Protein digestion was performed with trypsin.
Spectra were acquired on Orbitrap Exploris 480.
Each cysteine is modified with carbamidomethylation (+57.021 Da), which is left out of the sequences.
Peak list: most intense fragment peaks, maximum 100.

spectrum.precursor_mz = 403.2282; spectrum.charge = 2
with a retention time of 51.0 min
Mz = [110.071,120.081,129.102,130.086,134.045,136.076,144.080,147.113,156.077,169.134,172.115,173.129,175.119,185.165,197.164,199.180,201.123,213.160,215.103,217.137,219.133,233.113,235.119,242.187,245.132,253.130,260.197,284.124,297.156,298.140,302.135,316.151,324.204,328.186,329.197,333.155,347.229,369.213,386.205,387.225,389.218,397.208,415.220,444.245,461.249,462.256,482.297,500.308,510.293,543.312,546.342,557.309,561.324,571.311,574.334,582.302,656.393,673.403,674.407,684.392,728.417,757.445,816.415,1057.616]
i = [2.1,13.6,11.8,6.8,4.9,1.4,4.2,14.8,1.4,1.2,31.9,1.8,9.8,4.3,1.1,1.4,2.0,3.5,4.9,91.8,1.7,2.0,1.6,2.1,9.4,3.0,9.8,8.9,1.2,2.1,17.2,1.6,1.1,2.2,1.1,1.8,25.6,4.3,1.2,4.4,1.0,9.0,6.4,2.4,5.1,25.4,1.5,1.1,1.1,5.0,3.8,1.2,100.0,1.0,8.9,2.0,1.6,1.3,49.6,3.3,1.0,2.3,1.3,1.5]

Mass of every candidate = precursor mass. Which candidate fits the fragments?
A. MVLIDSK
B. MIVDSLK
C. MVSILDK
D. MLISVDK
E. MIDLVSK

MIVDSLK, option B. Counting the matched b and y ions gives 3 for A, 7 for B, 2 for C, 4 for D and 4 for E.

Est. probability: 99%
Peak annotations:
y1-H2O+ 129.102
y1-NH3+ 130.086
y1+ 147.113
int SL-CO 173.129
int IV-CO 185.165
int SL 201.123
int IV 213.160
int VD 215.103
a2+ 217.137
y2-H2O+ 242.187
b2+ 245.132
y2+ 260.197
int VDS-H2O 284.124
int DSL-H2O 298.140
int VDS 302.135
int DSL 316.151
int IVD 328.186
y6-NH3++ 329.197
y3+ 347.229
int IVDS 415.220
y4-H2O+ 444.245
y4+ 462.256
y5-H2O+ 543.312
y5+ 561.324
y6-H2O+ 656.393
y6+ 674.407